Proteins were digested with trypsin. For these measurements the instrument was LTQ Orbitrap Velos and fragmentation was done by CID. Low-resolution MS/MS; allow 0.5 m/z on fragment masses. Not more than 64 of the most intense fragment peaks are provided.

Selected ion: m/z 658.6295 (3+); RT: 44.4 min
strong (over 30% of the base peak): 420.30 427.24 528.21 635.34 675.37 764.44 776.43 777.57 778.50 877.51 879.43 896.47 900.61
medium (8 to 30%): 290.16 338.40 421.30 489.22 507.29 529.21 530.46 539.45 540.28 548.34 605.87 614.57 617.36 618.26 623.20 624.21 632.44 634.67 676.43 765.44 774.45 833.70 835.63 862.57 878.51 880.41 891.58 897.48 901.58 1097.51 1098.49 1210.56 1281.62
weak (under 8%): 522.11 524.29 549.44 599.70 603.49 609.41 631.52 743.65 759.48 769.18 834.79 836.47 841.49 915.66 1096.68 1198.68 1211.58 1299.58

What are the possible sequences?
1. [iTRAQ8plex]-DSQEDW[Dioxidation]TTFTHDR [90%]

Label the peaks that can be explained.
y5 (675.37), y4 (528.21), y6 (776.43), b5 (879.43), b1 (420.30), y6 13C (777.57), y7 (877.51), b4 (764.44), y3 (427.24), b12++ (900.61), b3 (635.34), y5 13C (676.43), y7 13C (878.51), b6 (1097.51), y8++ (548.34), y9++ (605.87), b3-H2O (617.36), b5 13C (880.41), b2 (507.29), y4 13C (529.21), y8-H2O++ (539.45), b4 13C (765.44), b1 13C (421.30), b8-H2O (1281.62), y2 (290.16), b12-H2O++ (891.58), y9 (1210.56), y5++ (338.40), b3-H2O 13C (618.26), b6 13C (1098.49), b10++ (774.45), b7 (1198.68), y9 13C (1211.58), b7++ (599.70), y6-NH3 (759.48), b8 (1299.58)

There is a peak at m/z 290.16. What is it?
Peak at m/z 290.16, assigned y2: the last 2 residues (DR), charge 1+.